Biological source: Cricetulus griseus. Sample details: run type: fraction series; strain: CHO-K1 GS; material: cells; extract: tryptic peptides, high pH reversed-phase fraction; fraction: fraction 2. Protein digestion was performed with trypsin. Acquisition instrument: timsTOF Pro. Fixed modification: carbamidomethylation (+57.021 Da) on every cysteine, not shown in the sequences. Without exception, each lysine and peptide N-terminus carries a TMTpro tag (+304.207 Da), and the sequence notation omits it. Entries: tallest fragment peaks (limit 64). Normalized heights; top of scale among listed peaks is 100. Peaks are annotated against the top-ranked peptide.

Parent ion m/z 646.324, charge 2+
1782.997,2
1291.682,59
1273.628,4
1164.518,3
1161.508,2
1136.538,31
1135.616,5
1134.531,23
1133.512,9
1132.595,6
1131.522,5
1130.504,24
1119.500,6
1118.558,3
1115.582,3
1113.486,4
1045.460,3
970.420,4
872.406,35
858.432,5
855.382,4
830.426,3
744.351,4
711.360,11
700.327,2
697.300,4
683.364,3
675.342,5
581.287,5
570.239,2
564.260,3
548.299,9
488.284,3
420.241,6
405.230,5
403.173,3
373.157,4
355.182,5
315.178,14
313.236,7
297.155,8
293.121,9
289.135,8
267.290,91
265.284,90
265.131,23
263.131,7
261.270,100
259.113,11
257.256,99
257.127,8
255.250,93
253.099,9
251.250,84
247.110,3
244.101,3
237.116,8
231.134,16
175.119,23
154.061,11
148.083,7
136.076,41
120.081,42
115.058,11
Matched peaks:
imm. F 120.081
imm. Y 136.076
y6 872.406
y1 175.119
b3 711.360
b2 548.299
b1 420.241
b4 858.432
y4 581.287
y6-NH3 855.382
y5 744.351
y4-NH3 564.260
a3 683.364
Peptide matches:
- DQYFMQR - 95%
Mods: only the fixed ones | Elemental formula: C51[13C]7H87N13[15N]2O16S | Calculated monoisotopic mass: 1290.6351 Da | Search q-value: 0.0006